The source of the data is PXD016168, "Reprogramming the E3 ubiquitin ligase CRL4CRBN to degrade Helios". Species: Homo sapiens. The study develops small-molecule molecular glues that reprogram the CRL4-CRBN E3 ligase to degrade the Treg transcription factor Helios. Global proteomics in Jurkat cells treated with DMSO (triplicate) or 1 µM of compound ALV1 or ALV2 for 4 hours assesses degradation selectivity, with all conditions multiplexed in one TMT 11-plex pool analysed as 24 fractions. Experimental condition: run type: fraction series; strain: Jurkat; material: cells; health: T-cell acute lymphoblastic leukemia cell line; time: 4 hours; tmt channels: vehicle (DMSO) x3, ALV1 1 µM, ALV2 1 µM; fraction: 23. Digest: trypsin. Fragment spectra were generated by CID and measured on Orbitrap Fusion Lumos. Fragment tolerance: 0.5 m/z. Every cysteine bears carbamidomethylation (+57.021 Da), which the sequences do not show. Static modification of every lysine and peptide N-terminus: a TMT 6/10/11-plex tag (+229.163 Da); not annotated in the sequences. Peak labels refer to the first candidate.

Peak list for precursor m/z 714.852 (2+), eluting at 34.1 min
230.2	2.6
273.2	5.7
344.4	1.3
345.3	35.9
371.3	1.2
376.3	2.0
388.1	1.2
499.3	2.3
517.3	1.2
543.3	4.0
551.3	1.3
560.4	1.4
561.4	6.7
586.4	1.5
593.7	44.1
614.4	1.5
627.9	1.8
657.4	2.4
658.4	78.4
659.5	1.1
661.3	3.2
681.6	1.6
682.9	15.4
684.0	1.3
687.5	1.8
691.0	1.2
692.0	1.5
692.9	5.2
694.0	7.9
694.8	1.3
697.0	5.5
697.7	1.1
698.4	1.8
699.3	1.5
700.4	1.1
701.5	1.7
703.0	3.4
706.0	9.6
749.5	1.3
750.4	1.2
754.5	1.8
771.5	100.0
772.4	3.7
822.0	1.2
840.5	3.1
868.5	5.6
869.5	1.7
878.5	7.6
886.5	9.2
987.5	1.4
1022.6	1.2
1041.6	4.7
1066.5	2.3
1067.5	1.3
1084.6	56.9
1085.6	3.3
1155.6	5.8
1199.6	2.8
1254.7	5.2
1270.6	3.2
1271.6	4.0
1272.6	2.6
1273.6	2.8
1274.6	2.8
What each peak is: 771.5 y_6, 658.4 b_4, 1084.6 y_9, 345.3 b_1, 706.0 p-H2O^2+, 886.5 y_7, 878.5 b_6, 1155.6 b_8, 868.5 y_7-H2O, 1254.7 b_9, 1041.6 b_7, 543.3 b_3, 772.4 y_6 M+1, 1085.6 y_9 M+1, 1066.5 y_9-H2O, 551.3 y_4, 659.5 b_4 M+1
Proposed sequence: DPTN(+0.98)GYYNVR, probability 0.98
Elemental formula: C60[13C]4H94N15[15N]O21 | Matched intensity: 67% | Cleavages seen: 7 of 9 | Taxon: Homo sapiens